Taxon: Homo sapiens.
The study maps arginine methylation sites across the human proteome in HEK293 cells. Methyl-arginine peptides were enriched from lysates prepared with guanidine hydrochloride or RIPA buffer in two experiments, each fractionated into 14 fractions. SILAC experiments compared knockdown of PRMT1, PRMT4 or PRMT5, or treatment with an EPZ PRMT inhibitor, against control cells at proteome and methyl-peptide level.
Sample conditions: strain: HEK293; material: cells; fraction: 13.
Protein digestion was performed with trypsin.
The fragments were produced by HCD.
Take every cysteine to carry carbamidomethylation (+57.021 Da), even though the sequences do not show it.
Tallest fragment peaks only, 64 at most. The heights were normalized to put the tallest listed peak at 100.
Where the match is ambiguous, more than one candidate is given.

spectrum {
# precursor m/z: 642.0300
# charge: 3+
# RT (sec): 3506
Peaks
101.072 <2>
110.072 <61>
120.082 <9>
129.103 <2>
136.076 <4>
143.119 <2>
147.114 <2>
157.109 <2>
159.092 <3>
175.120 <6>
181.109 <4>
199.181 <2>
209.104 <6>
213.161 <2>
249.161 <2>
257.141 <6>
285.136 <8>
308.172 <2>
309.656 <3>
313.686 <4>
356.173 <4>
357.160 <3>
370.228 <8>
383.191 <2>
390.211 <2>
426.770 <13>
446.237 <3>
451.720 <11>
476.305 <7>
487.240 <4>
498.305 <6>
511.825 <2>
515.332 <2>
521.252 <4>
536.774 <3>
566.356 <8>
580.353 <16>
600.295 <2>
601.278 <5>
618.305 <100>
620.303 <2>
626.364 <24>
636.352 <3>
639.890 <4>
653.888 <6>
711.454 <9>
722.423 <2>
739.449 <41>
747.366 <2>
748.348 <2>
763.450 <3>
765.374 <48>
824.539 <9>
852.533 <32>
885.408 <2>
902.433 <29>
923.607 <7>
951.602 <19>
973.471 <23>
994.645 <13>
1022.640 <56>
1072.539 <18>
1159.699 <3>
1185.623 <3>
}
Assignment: RVLEQLIVAHFPMQSR
Certainty: 99%
PTMs: none | Theoretical neutral mass: 1923.0513 Da | Precursor mass error: +8.8 ppm | Bond coverage: 11 of 15 | Protein match: DNA-dependent protein kinase catalytic subunit (PRKDC, P78527) | Residues: 1712-1727 | Protein's organism: Homo sapiens | Precursor neutral mass: 1923.068 Da
Annotation: 101.072 immonium Q, 110.072 immonium H, 120.082 immonium F, 157.109 y1-H2O, 175.120 y1, 181.109 AH-CO internal, 209.104 AH internal, 213.161 VL internal, 257.141 HF-CO internal, 285.136 HF internal, 308.172 VAH internal, 309.656 y5++, 313.686 b5++, 356.173 AHF internal, 357.160 PMQ internal, 370.228 b6++, 383.191 y6++, 390.211 y3, 426.770 b7++, 451.720 y7++, 476.305 b8++, 487.240 y8++, 498.305 b4, 511.825 b9++, 521.252 y4, 536.774 y9++, 580.353 b10++, 600.295 y5-H2O, 601.278 y5-NH3, 618.305 y5, 626.364 b5, 636.352 p-NH3+++, 653.888 b11++, 711.454 a6, 722.423 b6-NH3, 739.449 b6, 747.366 y6-H2O, 748.348 y6-NH3, 765.374 y6, 824.539 a7, 852.533 b7, 885.408 y7-NH3, 902.433 y7, 923.607 a8, 951.602 b8, 973.471 y8, 994.645 a9, 1022.640 b9, 1072.539 y9, 1159.699 b10, 1185.623 y10